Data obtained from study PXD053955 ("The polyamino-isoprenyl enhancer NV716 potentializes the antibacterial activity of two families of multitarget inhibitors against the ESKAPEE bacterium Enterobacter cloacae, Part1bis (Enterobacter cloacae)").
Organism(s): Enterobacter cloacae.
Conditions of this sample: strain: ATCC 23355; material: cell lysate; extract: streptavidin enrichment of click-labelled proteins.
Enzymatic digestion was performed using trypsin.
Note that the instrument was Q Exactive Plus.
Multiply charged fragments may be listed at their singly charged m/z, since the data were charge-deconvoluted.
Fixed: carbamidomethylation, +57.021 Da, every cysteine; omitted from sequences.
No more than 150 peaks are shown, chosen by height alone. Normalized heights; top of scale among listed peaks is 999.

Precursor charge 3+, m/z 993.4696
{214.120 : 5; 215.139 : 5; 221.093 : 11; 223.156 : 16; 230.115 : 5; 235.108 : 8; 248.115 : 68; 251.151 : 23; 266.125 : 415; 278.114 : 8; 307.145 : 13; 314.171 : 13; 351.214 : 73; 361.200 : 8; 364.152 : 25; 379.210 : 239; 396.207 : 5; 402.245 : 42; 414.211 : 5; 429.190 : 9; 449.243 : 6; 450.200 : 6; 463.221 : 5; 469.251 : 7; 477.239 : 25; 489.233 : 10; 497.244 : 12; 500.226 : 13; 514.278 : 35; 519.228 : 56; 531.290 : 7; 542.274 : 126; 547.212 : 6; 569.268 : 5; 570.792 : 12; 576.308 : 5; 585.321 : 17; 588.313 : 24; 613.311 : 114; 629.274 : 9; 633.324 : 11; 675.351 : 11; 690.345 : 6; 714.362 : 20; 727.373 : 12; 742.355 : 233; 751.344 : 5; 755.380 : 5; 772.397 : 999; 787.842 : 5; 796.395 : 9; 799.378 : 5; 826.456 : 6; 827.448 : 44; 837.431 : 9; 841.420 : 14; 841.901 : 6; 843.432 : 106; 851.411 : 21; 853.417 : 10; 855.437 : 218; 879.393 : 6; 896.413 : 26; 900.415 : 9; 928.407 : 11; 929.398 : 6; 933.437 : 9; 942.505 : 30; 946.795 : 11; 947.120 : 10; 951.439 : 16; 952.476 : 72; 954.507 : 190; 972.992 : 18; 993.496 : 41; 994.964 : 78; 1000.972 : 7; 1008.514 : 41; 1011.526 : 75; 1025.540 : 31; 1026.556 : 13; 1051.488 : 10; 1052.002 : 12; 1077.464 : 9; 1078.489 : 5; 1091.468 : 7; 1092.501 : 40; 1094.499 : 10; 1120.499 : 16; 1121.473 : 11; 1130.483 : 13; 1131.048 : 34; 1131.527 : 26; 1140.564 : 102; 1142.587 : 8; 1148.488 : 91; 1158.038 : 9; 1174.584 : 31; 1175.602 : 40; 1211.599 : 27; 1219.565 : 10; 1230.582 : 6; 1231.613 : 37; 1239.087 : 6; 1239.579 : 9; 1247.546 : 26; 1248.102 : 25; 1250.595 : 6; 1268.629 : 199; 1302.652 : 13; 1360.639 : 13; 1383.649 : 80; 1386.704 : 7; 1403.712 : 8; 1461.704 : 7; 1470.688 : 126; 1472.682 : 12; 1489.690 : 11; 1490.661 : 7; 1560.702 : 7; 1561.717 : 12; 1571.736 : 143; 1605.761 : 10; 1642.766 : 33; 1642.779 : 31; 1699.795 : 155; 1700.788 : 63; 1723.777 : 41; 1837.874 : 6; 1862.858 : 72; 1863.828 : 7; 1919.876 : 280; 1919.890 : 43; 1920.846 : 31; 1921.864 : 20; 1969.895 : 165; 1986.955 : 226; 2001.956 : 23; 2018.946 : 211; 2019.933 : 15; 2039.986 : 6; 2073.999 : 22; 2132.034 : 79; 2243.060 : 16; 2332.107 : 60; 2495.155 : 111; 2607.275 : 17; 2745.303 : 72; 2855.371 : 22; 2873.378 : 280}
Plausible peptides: no confident match
Measured neutral mass: 2977.387 Da